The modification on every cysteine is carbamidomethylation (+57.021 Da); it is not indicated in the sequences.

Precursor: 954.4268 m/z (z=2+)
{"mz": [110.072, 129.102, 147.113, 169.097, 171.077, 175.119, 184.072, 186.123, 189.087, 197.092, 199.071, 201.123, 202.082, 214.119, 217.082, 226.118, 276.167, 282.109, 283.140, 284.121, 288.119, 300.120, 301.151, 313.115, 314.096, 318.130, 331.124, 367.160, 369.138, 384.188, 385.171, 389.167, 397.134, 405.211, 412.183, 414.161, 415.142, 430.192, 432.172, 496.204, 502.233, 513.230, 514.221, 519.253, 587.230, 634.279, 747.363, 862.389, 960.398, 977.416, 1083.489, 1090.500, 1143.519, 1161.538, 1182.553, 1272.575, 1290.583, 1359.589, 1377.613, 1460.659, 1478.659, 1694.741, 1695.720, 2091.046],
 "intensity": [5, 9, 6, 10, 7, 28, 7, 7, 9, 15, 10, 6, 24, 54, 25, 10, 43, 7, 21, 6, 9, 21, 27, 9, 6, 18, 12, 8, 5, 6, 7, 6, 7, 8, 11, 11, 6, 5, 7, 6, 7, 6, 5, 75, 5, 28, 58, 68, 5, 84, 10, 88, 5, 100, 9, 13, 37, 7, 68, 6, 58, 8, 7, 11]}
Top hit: VNSETSEALDDLDNETR
ID confidence: very high, 99%
Modified residues: none
Molecular formula: C75H122N22O36
Calculated mass: 1906.8392 Da
Precursor neutral mass: 1906.839 Da
Order not fixed by the main ion series: V1-N2
Peak annotations: {"y(1)": 175.119, "y(2)": 276.167, "y(3)": 405.211, "y(4)": 519.253, "y(5)": 634.279, "y(6)": 747.363, "y(7)": 862.389, "y(8)": 977.416, "y(9)": 1090.500, "y(10)": 1161.538, "y(11)": 1290.583, "y(12)": 1377.613, "y(13)": 1478.659, "y(15)": 1694.741, "b(2)": 214.119, "b(3)": 301.151, "b(4)": 430.192, "y(8)-NH3": 960.398, "y(10)-H2O": 1143.519, "y(11)-H2O": 1272.575, "y(13)-H2O": 1460.659, "b(2)-NH3": 197.092, "b(3)-H2O": 283.140, "b(3)-NH3": 284.121, "b(4)-H2O": 412.183, "b(5)-H2O": 513.230, "a(2)": 186.123, "TS-H2O internal": 171.077, "NS-H2O internal": 184.072, "TS internal": 189.087, "SE-H2O internal": 199.071, "NS internal": 202.082, "SE internal": 217.082, "SEA internal": 288.119, "SET-H2O internal": 300.120, "NSE-H2O internal": 313.115, "SET internal": 318.130, "NSE internal": 331.124, "TSEA internal": 389.167, "NSET internal": 432.172}

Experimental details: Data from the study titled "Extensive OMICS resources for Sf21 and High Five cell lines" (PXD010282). The study covers Spodoptera frugiperda and Trichoplusia ni. The sample: strain: Sf21; material: cells; extract: tryptic peptides, high pH reversed-phase prefractionated; method: MaxQuant Andromeda peak list, HCD FTMS. Enzymatic digestion was performed using trypsin. Note that fragments of known charge are reported as if singly charged.